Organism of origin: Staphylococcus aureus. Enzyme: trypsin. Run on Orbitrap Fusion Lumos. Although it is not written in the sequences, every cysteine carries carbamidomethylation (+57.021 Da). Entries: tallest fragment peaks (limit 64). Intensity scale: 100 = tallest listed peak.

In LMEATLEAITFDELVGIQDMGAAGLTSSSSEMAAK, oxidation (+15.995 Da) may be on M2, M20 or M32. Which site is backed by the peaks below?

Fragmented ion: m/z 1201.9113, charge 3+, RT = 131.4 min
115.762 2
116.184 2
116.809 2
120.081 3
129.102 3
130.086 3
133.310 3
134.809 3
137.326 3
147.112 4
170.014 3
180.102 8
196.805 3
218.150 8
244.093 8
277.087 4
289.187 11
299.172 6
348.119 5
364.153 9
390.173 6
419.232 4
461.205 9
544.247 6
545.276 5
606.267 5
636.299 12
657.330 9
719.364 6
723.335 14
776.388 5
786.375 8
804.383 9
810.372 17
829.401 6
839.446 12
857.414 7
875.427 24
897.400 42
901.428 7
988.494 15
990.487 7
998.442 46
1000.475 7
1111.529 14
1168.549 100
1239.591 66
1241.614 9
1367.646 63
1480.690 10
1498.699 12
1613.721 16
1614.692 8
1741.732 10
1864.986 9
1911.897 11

The residue carrying it is M2: LM(+15.99)EATLEAITFDELVGIQDMGAAGLTSSSSEMAAK. The observation of b8 at 875.427, b9 at 988.494 and y17 at 1613.721 is consistent with M2 and inconsistent with M20. Judged by y12 at 1168.549, y13 at 1239.591 and y15 at 1367.646, the fit is to M2 and not to M32.

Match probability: 99%
Peak annotations: 120.081 -> immonium F; 129.102 -> y1-H2O; 130.086 -> y1-NH3; 147.112 -> y1; 218.150 -> y2; 244.093 -> internal-QD; 277.087 -> internal-M(+15.99)E; 289.187 -> y3; 299.172 -> internal-GIQ; 364.153 -> internal-TFD; 390.173 -> b3; 461.205 -> b4; 544.247 -> b5-H2O; 636.299 -> y6; 657.330 -> b6-H2O; 723.335 -> y7; 776.388 -> a7; 786.375 -> b7-H2O; 804.383 -> b7; 810.372 -> y8; 857.414 -> b8-H2O; 875.427 -> b8; 897.400 -> y9; 988.494 -> b9; 998.442 -> y10; 1111.529 -> y11; 1168.549 -> y12; 1239.591 -> y13; 1367.646 -> y15; 1480.690 -> b13; 1498.699 -> y16; 1613.721 -> y17; 1911.897 -> y20